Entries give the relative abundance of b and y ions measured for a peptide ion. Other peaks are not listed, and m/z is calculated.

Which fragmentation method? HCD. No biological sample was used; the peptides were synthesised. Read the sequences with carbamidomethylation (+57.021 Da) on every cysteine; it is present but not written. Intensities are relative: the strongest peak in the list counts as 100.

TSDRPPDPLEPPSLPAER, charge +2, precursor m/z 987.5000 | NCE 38
175.1190	45	y1
189.0870	2	b2
460.2150	36	b4
472.2514	12	y4
757.8961	8	y14++
769.3475	100	b7
835.9467	7	y15++
866.4730	66	y8
979.4843	12	b9
995.5156	2	y9
1108.5270	17	b10
1205.6525	73	y11
1514.7849	3	y14

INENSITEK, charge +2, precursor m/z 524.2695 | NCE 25
147.1128	7	y1
228.1343	51	b2
276.1554	7	y2
357.1768	11	b3
377.2031	24	y3
410.7060	1	y7++
471.2198	3	b4
490.2871	7	y4
558.2518	2	b5
577.3192	21	y5
671.3359	1	b6
691.3621	35	y6
772.3835	1	b7
820.4047	100	y7
901.4261	1	b8
934.4476	99	y8

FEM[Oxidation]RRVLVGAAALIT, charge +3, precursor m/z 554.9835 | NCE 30
120.0655	17	y1
233.1496	6	y2
524.2921	1	b8++
588.3214	2	b10++
623.8399	10	b11++
659.3585	57	b12++
715.4349	1	y8
715.9005	100	b13++
758.4374	7	y14++
772.4425	20	b14++

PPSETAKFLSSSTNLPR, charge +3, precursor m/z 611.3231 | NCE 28
175.1190	4	y1
195.1128	3	b2
272.1717	14	y2
282.1448	1	b3
356.1872	2	b7++
385.2558	6	y3
387.7089	1	y7++
411.1874	6	b4
429.7214	21	b8++
486.2635	30	b9++
487.7669	2	y9++
499.2987	12	y4
512.2351	4	b5
529.7795	6	b10++
561.3011	3	y10++
573.2955	10	b11++
583.2722	15	b6
600.3464	16	y5
616.8115	2	b12++
625.3486	5	y11++
660.8671	4	y12++
667.3353	1	b13++
687.3784	30	y6
711.3672	35	b7
724.3568	4	b14++
774.4105	50	y7
775.9123	5	y14++
780.8989	3	b15++
819.4283	19	y15++
858.4356	7	b8
861.4424	100	y8
867.9547	43	y16++
971.5197	2	b9
974.5266	25	y9
1121.5950	11	y10
1249.6899	2	y11

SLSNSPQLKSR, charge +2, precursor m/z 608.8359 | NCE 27
175.1190	5	y1
201.1234	31	b2
262.1510	20	y2
288.1554	9	b3
364.7243	8	y6++
390.2459	11	y3
402.1983	3	b4
408.2403	7	y7++
465.2618	13	y8++
489.2303	14	b5
503.3300	5	y4
508.7778	100	y9++
565.3198	14	y10++
631.3886	4	y5
714.3417	1	b7
728.4413	70	y6
815.4734	26	y7
827.4258	3	b8
929.5163	18	y8
955.5208	2	b9
1016.5483	48	y9
1042.5527	1	b10

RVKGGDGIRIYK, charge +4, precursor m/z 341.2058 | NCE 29
147.1128	39	y1
192.6395	2	b3++
221.1503	21	b4++
249.6610	8	b5++
256.1768	76	b2
307.1745	16	b6++
307.8433	5	y8+++
310.1761	26	y2
313.8543	100	b9+++
346.7263	3	y5++
351.5490	12	b10+++
375.2371	61	y6++
384.2718	33	b3
392.2272	5	b8++
405.9034	18	b11+++
423.2602	5	y3
432.7505	24	y7++
441.2932	5	b4
461.2613	36	y8++
470.2778	70	b9++
489.7720	89	y9++
498.3147	9	b5
526.8198	16	b10++
553.8195	6	y10++
579.3613	15	y4
603.3537	17	y11++
613.3416	7	b6
670.3631	9	b7
692.4454	5	y5
749.4669	20	y6
864.4938	8	y7
978.5367	4	y9

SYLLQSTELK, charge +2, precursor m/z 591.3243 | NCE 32
147.1128	10	y1
251.1026	100	b2
260.1969	13	y2
353.1925	2	y6++
364.1867	42	b3
389.2395	5	y3
409.7346	2	y7++
466.2766	1	y8++
477.2708	3	b4
490.2871	9	y4
577.3192	34	y5
705.3777	48	y6
818.4618	72	y7
922.4517	1	b8
931.5459	52	y8
1094.6093	1	y9

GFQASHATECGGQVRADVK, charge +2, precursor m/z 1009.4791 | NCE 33
205.0972	10	b2
246.1812	14	y2
333.1557	33	b3
628.2838	13	b6
699.3209	18	b7
807.8863	15	y15++
843.4048	11	y16++
886.8921	100	b17++
936.4263	32	b18++
1089.5470	13	y10
1319.6372	58	y12
1390.6743	35	y13

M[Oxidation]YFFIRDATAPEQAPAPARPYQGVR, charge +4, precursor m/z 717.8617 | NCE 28
175.1190	8	y1
311.1060	13	b2
404.5596	3	y11+++
458.1744	10	b3
495.2311	3	b7++
522.2909	9	y9++
530.7497	4	b8++
546.2900	38	y15+++
557.8094	2	y10++
569.9691	4	y16+++
581.2735	5	b9++
606.3358	100	y11++
616.7921	2	b10++
641.8544	31	y12++
665.3184	3	b11++
705.8837	42	y13++
717.7067	10	y20+++
755.4013	7	y21+++
770.4050	20	y14++
804.4241	20	y22+++
818.9313	85	y15++
829.3876	2	b14++
853.4470	37	y23+++
854.4499	32	y16++
874.4280	1	b6
877.9140	2	b15++
904.9738	6	y17++
907.8014	9	y24+++
913.4326	2	b16++
1060.4921	4	b8
1161.5398	7	b9
1205.5861	4	b21++
1232.5769	25	b10

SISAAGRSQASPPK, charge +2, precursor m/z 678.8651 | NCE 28
147.1128	3	y1
201.1234	8	b2
244.1656	10	y2
288.1554	4	b3
341.2183	98	y3
428.2504	10	y4
430.2296	2	b5
499.2875	3	y5
508.7596	2	b11++
535.2911	4	y11++
557.2860	5	b12++
578.8071	21	y12++
635.3491	2	y13++
643.3522	2	b7
858.4428	4	b9
927.5007	6	y9
929.4799	12	b10
1016.5120	100	b11
1069.5748	3	y11
1156.6069	10	y12

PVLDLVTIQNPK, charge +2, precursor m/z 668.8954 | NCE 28
147.1128	4	y1
197.1284	100	b2
244.1656	21	y2
310.2125	35	b3
358.2085	20	y3
425.2395	59	b4
486.2671	19	y4
538.3235	34	b5
570.8348	1	y10++
599.3511	16	y5
637.3920	21	b6
700.3988	70	y6
738.4396	7	b7
799.4672	54	y7
912.5513	24	y8
979.5823	2	b9
1027.5782	40	y9
1093.6252	2	b10
1140.6624	64	y10
1239.7307	8	y11

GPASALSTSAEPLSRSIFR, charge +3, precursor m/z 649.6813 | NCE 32
155.0815	33	b2
175.1190	9	y1
226.1186	19	b3
313.1506	8	b4
322.1874	2	y2
384.1878	8	b5
488.2903	19	y8++
497.2718	3	b6
522.3035	1	y4
552.8116	2	y9++
584.3038	2	b7
588.3302	7	y10++
631.8462	15	y11++
682.3701	30	y12++
725.8860	100	y13++
782.4281	78	y14++
817.9467	55	y15++
861.4626	63	y16++
896.9813	40	y17++
975.5734	2	y8

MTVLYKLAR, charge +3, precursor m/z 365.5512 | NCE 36
175.1190	53	y1
233.0954	4	b2
244.1712	4	y4++
246.1561	25	y2
325.7029	11	y5++
332.1638	1	b3
359.2401	63	y3
382.2449	7	y6++
431.7791	2	y7++
487.3351	78	y4
650.3984	100	y5
763.4825	71	y6
862.5509	2	y7

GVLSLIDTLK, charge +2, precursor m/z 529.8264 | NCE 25
147.1128	5	y1
157.0972	31	b2
260.1969	3	y2
270.1812	28	b3
351.7234	4	y6++
357.2133	13	b4
361.2445	5	y3
395.2395	1	y7++
451.7815	53	y8++
470.2973	7	b5
476.2715	17	y4
501.3157	1	y9++
583.3813	3	b6
589.3555	54	y5
698.4083	1	b7
702.4396	43	y6
789.4716	100	y7
799.4560	2	b8
902.5557	59	y8
912.5400	1	b9